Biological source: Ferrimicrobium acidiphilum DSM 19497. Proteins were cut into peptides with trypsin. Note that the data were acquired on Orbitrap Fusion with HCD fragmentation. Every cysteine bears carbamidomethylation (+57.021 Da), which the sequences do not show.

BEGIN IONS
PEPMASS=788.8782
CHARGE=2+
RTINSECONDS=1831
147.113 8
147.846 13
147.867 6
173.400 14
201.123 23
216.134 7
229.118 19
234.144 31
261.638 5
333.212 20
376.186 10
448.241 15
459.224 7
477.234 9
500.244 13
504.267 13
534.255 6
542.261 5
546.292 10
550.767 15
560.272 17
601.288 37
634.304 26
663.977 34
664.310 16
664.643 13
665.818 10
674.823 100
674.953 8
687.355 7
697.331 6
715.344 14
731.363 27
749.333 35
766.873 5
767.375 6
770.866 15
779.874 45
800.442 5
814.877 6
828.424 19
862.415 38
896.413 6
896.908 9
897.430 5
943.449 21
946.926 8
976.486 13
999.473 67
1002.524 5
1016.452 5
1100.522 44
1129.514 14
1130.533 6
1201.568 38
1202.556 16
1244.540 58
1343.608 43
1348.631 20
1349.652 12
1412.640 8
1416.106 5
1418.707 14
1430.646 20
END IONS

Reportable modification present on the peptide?
Yes. To be listed: deamidation on Q10.

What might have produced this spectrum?
DIFTTHLDGQ[+0.9840]DVSK
Reliability: very strong, 98%

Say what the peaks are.
147.113 y1, 201.123 a2, 216.134 y2-18, 229.118 b2, 234.144 y2, 333.212 y3, 376.186 b3, 448.241 y4, 459.224 b4-18, 477.234 b4, 500.244 y9^2, 550.767 y10^2, 560.272 b5-18, 601.288 y11^2, 634.304 y6, 665.818 y12-18^2, 674.823 y12^2, 697.331 b6-18, 715.344 b6, 731.363 y13^2, 749.333 y7, 779.874 prec-18^2, 828.424 b7, 862.415 y8, 943.449 b8, 999.473 y9, 1100.522 y10, 1129.514 b10, 1201.568 y11, 1244.540 b11, 1343.608 b12, 1348.631 y12, 1412.640 b13-18, 1430.646 b13